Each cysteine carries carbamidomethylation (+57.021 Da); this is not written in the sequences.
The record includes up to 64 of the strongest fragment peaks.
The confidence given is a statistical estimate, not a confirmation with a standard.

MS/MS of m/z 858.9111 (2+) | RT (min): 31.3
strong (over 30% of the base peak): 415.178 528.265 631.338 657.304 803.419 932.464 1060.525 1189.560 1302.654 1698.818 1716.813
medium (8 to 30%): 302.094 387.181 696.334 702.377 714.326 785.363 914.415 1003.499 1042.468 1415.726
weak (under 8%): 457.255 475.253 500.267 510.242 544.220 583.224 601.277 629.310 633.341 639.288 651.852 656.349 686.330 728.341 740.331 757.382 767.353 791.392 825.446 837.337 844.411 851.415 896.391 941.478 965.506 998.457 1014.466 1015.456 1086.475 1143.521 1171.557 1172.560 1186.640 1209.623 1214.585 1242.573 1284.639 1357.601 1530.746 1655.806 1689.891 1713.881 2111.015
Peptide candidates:
  DADLLEGAETAGVDAAAK | 0.99
Share of listed intensity explained: 82%
Cleavages seen: 13 of 17
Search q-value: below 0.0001
From protein: Rab-GAP TBC domain-containing protein (PDIGIT_LOCUS14300, A0A9W4USN5)
Location: 1057-1074
Protein's organism: Periconia digitata
Order not fixed by the main ion series: D1-A2, A15-K18
Matched peaks:
y5	475.253
y7 +GV	631.338
y8 +A	702.377
y9 +T	803.419
y10 +E	932.464
y11 +A	1003.499
y12 +G	1060.525
y13 +E	1189.560
y14 +L	1302.654
y15 +L	1415.726
y16 +D	1530.746
b3 +DAD	302.094
b4 +L	415.178
b5 +L	528.265
b6 +E	657.304
b7 +G	714.326
b8 +A	785.363
b9 +E	914.415
b10 +T	1015.456
b11 +A	1086.475
b12 +G	1143.521
b13 +V	1242.573
b14 +D	1357.601
y13-H2O	1171.557
y13-NH3	1172.560
y14-H2O	1284.639
y16-NH3^2	757.382
b6-H2O	639.288
b8-H2O	767.353
b9-H2O	896.391
a5	500.267
a6	629.310
a7	686.330
a13	1214.585
parent	1716.813

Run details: The sample was obtained from Periconia digitata. Sample conditions: strain: Y3 (CNCM I-4278); material: mycelium. The sample was digested using trypsin. Recorded on timsTOF Pro.